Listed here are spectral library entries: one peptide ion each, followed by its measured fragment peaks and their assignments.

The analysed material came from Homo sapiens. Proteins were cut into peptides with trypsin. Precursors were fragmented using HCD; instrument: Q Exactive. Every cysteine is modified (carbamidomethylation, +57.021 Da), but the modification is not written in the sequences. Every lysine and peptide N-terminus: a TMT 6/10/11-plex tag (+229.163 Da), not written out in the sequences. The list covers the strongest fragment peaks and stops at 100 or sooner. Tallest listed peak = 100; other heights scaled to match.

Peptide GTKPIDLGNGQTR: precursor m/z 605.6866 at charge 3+
101.0715/7 imm Q
110.0712/10
112.0873/4 imm R-NH3
116.0708/3
158.0923/10 y1-NH3
175.1192/25 y1
175.1564/4
186.1519/3
188.1595/11
213.1236/3
229.1682/2
230.1704/100 intact tag
248.1815/13
259.1412/3 y2-NH3
273.2121/3
287.1921/4 b1
315.2577/3
317.2023/3
343.2543/6
344.2132/3
358.2287/7
359.2563/12
373.2524/12 b3++
376.2758/20
386.2675/2
388.2383/4 b2
405.2667/3
430.2890/2
464.3219/8
471.3088/3
473.3266/8
478.3235/3 b5++
487.2976/6
504.3372/3
532.2903/9
535.3334/3
535.8354/46 b6++
543.3644/3
558.2638/3 y5-NH3
560.3664/4
570.2947/3
570.3752/10
572.3603/3
572.8459/3
573.3474/8
574.3216/3
574.8148/3
588.3592/3
590.3765/2
591.3554/2
592.3711/3 b7++
596.3553/3
598.8888/3
599.6812/2 p-H2O+++
607.4095/25
620.8833/4 b8++
632.3083/7 y6
634.3691/8
635.3815/2
643.3865/3
645.3748/4
677.9007/3 b9++
678.4087/4 b9++ M+1
706.4158/3 b10++
714.4032/9 y11++
714.9230/3
715.4155/2
726.3040/2
728.3663/2 y7-NH3
732.4114/3
745.3939/39 y7
761.9329/3 b11-NH3++
767.4135/2
793.4467/3
807.9346/3
820.9478/3
828.5333/2
828.9588/8
829.4625/19
829.9655/28
860.4109/7 y8
913.5327/3
914.5230/2
915.5358/3
916.5400/4
920.4534/9
979.5604/3
1050.5853/3
1051.6085/13
1052.6011/17
1053.6047/23
1054.6094/26
1055.5977/11
1056.5776/7
1057.6154/3
1070.5529/17 y10
1500.7516/3
1502.7728/7
1504.7908/7
1506.7766/3
Estimated confidence: 99%

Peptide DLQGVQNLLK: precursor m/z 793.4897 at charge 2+
101.0711/3 imm Q
110.0716/21
120.0810/12
136.0757/14
138.0549/5
159.0916/3
173.1492/5
175.1190/7
175.1564/5
176.1598/7
183.1495/3
186.1533/4
188.1596/8
201.1235/1
213.0875/1
226.1198/2
229.1681/4
230.1704/100 intact tag
248.1810/18
273.2120/9
285.1578/1 internal QGV
301.2091/3
301.2454/5
315.2582/6
317.2026/2 a1
329.2390/8
343.2545/9
344.2135/4
345.1972/30 b1
353.1827/3
358.2293/1
360.2010/2
375.2755/2
376.2762/48 y1
416.2722/3
430.2882/8 a2
433.2983/5
457.3008/5
458.2820/14 b2
459.6221/3
473.3294/30
475.3132/3
489.3608/18 y2
499.3422/2
503.3072/5
506.3201/1
515.6475/2
545.3145/3
558.3473/5 a3
586.3381/17 b3
586.4086/2
602.4438/6 y3
609.3138/3
616.3729/4
620.3988/2
643.3602/17 b4
667.4018/3
691.4376/3
699.4838/3
710.3604/3
714.4345/11 a5
716.4930/8 y4
727.4879/1
728.4965/8
742.4294/14 b5
759.4600/3
780.4789/2
784.4758/4 p-H2O++
784.9771/10 p-NH3++
785.9694/3
809.4255/2
827.5214/4 y5-NH3
842.4921/2 a6
844.5449/10 y5
870.4938/11 b6
894.4826/8
896.4747/2
922.5199/2
943.6167/3 y6
965.5134/6
967.5111/4 b7-NH3
984.5295/14 b7
986.5181/2
1000.6412/10 y7
1069.6208/3 a8
1080.5997/2 b8-NH3
1097.6208/11 b8
1111.6564/4 y8-NH3
1112.5859/3
1128.6971/4 y8
1210.7070/6 b9
1241.7892/5 y9
1356.7865/3
1410.7931/3
1412.8141/4
1426.7677/2
1427.8324/10
1428.8341/15
1430.8267/11
1431.8429/14
Estimated confidence: 99%

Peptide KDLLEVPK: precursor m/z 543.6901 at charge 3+
101.0712/7
102.0551/3 imm E
110.0716/100
115.0869/3
120.0809/21
136.0754/9
143.1178/2
159.0911/5
173.1495/7
175.1189/11
175.1561/2
176.1596/3
186.1531/3
188.1601/5
199.1080/4
199.6530/3
215.1387/2
226.1194/2
227.1026/3
230.1702/81 intact tag
237.1671/8 y2++
248.1807/53
280.2194/5
292.1834/3
306.1814/24
315.2593/6
315.7383/6
317.2030/8
319.2097/3
324.2006/3
334.6914/33
343.2547/17
351.2307/3
351.7313/50 b2++
358.2314/6
376.2755/66 y1
377.2355/13
386.2600/3
402.2156/3
408.2740/15 b3++
414.2444/2
430.2905/2
438.5758/2
442.3203/7
450.8178/9
456.3099/2 y2-NH3
463.3114/2
464.2662/3
464.8155/12 b4++
471.3149/3
472.3245/6
473.2644/2
473.3295/74 y2
474.2812/17
474.3394/8
487.3092/3
489.3607/15
504.3334/12
505.3214/4
515.3390/11
529.3375/43 b5++
545.3256/8
546.3192/2
559.3251/3
572.3161/5
572.3987/3 y3
577.3523/6
578.8672/8 b6++
602.8249/7
603.4090/2
611.3461/3
618.4059/11
628.3499/25
633.3722/11
642.4029/2
652.3187/3
668.3758/15
671.3810/3
672.4091/4
674.3629/3
685.4044/7
699.3871/16
701.4345/7 y4
702.4476/8 b2
715.4581/17
726.2091/2
730.4245/2
734.4252/11
735.9688/3
736.4617/10
736.9714/15
814.5074/2
847.5037/7
927.6104/2 y6
928.6275/2 b4
929.5164/2
930.5198/6
999.5922/2
1029.6509/6
1057.6680/11 b5
Estimated confidence: 99%

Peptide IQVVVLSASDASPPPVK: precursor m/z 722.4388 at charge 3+
110.0719/3
114.9606/1
120.0813/1
136.0763/1
154.5181/1
157.0974/3 internal SP-CO
159.0769/7 internal SA
167.0820/1 internal SP-H2O
167.1185/3 internal PP-CO
167.3611/1
169.1342/3 internal PV-CO
179.1042/1
183.1133/3 internal LS-H2O
183.1496/1
185.0924/2 internal SP
195.1133/5 internal PP
197.1293/1 internal PV
201.1239/2 internal LS
203.0668/2 internal SD
228.0981/2 internal SAS-H2O
230.1708/14 intact tag
246.1091/1 internal SAS
248.1817/2
254.1508/2
256.0939/2 internal ASD-H2O
274.1040/3 internal ASD
282.1814/5
285.6947/1
286.7029/15 y3++
294.1821/1 internal PPV
315.2597/3 a1
334.7284/2
335.2292/49 y4++
343.1248/4
343.2556/7 b1
361.1367/3 internal SASD
375.2746/1
376.2768/23 y1
383.7559/17 y5++
391.2323/1 internal PPPV
405.2270/2
432.1736/1
441.3041/2
456.2097/1
471.3144/14 b2
473.3289/4
475.3458/9 y2
475.8170/4
476.3286/1
476.3416/1
484.8212/2
485.3284/2
511.3335/2
542.3886/4 a3
569.3766/1
570.3830/27 b3
572.3984/54 y3
641.4611/3 a4
651.4403/1 b4-H2O
668.4486/5
669.4514/100 b4
740.5234/2 a5
765.5015/1
766.5043/33 y5
768.5192/51 b5
853.5296/5 y6
881.6046/19 b6
950.6269/5 b7-H2O
968.6362/7 b7
1021.6656/5 b8-H2O
1126.6898/1
1241.7351/5 b10
1312.7709/2 b11
1381.7833/2 b12-H2O
1399.8088/1 b12
Estimated confidence: 99%